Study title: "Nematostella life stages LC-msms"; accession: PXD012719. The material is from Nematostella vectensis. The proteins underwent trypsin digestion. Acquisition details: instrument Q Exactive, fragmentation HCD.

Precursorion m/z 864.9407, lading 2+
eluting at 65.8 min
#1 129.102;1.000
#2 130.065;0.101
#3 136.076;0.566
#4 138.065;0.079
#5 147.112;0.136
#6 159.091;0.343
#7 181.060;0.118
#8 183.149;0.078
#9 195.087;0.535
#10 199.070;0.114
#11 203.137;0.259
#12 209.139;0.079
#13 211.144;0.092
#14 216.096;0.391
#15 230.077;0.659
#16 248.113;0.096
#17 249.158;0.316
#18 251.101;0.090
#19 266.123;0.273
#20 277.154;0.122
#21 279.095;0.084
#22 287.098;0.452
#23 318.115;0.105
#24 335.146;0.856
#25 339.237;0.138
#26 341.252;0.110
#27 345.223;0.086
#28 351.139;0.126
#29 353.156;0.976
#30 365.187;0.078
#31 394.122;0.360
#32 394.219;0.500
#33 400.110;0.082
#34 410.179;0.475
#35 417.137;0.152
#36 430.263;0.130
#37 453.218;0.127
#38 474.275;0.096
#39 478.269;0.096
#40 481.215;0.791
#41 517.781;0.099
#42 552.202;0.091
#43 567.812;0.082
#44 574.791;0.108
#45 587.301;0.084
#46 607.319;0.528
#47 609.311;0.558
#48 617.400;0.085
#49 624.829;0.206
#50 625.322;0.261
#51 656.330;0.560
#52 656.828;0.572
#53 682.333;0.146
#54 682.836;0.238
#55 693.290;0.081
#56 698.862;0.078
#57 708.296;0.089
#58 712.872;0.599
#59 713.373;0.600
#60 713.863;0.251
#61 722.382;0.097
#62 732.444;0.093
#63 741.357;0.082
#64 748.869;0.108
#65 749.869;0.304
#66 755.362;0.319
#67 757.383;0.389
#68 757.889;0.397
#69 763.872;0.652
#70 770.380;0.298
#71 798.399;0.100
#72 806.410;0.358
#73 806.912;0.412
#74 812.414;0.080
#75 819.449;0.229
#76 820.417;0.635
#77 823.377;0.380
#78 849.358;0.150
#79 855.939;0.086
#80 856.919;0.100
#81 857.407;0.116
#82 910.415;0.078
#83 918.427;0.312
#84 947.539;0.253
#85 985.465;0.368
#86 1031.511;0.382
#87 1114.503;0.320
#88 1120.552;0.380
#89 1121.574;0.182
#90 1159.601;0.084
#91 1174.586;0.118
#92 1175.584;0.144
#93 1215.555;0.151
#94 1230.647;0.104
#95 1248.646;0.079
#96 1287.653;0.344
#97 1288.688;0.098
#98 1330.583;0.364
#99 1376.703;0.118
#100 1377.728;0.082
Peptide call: SQHGAKPLKWDDYLA [99%]
Modified residues: none
Chemical formula: C79H117N21O23
Monoisotopic mass: 1727.8631 Da
Precursor error: +2.2 ppm
Intensity explained: 44%
Bond coverage: 11 of 14
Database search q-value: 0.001
Organism: Nematostella vectensis
Measured neutral mass: 1727.867 Da
Cleavage: one end was not made by the enzyme
Residues whose order the peaks leave open: S1-Q2, P7-L8, W10-D11
Peak annotations:
ion	m/z
imm Y	136.08
imm W	159.09
b2-NH3	199.07
y2	203.14
b2	216.10
int HGA	266.12
b3-H2O	335.15
int KPL	339.24
b3	353.16
int DDY	394.12
int HGAK	394.22
b4	410.18
int WDD	417.14
a5	453.22
b9++	474.28
b5	481.22
b6	609.31
b11++	624.83
b12++	682.33
b12++ isotope	682.84
y13-NH3++	748.87
b13-NH3++	755.36
y13++	757.38
y13++ isotope	757.89
b13++	763.87
y14-H2O++	812.41
b8	819.45
b14++	820.42
parent-H2O++	855.94
y7	910.42
b9	947.54
y9	1120.55
b11-H2O	1230.65
b11	1248.65
y12	1376.70